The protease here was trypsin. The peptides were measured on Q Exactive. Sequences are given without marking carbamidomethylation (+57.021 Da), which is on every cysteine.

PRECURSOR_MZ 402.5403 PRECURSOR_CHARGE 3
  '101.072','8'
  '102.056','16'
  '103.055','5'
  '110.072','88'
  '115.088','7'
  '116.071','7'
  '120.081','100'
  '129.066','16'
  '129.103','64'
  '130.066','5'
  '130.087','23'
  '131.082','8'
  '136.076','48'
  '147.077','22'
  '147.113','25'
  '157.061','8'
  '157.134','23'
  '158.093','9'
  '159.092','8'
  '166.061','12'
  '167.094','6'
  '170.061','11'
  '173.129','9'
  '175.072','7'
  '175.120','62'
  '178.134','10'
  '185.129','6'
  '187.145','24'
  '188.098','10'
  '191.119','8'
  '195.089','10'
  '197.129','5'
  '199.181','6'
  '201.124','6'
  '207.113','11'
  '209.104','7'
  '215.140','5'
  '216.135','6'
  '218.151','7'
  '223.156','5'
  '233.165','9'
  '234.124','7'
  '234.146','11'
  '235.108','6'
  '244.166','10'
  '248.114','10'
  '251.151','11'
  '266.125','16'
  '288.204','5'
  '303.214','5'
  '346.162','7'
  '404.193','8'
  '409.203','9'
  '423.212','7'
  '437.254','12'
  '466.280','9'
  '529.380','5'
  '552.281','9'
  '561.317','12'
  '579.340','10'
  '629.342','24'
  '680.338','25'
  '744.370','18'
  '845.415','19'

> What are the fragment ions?
y1 at 175.120, y3 at 437.254, y4 at 552.281, y5 at 680.338, y6^2+ at 409.203, y1-NH3 at 158.093, a2 at 233.165, internal AGH at 266.125, imm(Q) at 101.072, imm(H) at 110.072, imm(F) at 120.081, imm(Y) at 136.076

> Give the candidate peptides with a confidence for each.
  LFAGHQDYVR - almost certain